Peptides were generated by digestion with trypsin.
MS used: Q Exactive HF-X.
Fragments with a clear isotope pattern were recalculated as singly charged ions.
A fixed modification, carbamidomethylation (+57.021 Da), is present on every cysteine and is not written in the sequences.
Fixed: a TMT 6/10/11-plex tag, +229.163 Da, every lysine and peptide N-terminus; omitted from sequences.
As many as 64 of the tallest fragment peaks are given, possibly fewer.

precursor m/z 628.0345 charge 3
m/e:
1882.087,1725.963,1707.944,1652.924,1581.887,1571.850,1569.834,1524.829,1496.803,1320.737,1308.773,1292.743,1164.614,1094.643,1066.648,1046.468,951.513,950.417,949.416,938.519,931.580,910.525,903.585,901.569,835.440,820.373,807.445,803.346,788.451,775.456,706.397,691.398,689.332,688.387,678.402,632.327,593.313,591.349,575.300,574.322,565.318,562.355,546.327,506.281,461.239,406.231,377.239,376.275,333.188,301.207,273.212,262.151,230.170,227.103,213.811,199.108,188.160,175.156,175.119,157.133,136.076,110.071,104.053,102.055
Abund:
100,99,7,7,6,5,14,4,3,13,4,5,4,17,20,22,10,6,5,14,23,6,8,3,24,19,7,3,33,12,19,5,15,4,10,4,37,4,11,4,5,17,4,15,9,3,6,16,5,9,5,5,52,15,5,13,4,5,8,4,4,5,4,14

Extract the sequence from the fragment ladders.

Given a precursor m/z of 628.0345 and a charge of 3+, the neutral mass equals 1881.082 Da.

y series read C-terminus first; origin at water plus a proton (19.018):
y1 376.275: +357.257 = K(+229.16)
y2 562.355: +186.080 = W
y3 691.398: +129.043 = E
y4 788.451: +97.053 = P
y5 951.513: +163.062 = Y
y6 1308.773: +357.260 = K(+229.16)
y8 1581.887: +273.114 = possibly C(+57.02) + L/I, or S + W (order not shown)
Step from the final y ion to the whole peptide (MH+): 300.20 = A with the terminal +229.16

b series, reading in from the N-terminus, initial value a proton (1.007):
b1 301.207: +300.200 = A with the terminal +229.16
b2 461.239: +160.032 = C(+57.02)
b3 574.322: +113.083 = L/I
b4 931.580: +357.258 = K(+229.16)
b5 1094.643: +163.063 = Y
b7 1320.737: +226.094 = possibly E + P (order not shown)
From the last b ion to the whole peptide (MH+, less water): 543.34 = possibly K(+229.16) + W (order not shown)

The assignment is ACLKYPEWK, and calculation gives its mass as 1881.079 Da. These steps cannot tell L from I.

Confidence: confident, 99%
Ion assignments: 376.28: y1 | 562.36: y2 | 691.40: y3 | 788.45: y4 | 951.51: y5 | 1308.77: y6 | 1581.89: y8 | 301.21: b1 | 461.24: b2 | 574.32: b3 | 931.58: b4 | 1094.64: b5 | 1320.74: b7 | 273.21: a1 | 546.33: a3 | 903.59: a4 | 1066.65: a5 | 1292.74: a7 | 1882.09: precursor | 102.06: immonium E | 136.08: immonium Y | 230.17: cleaved tag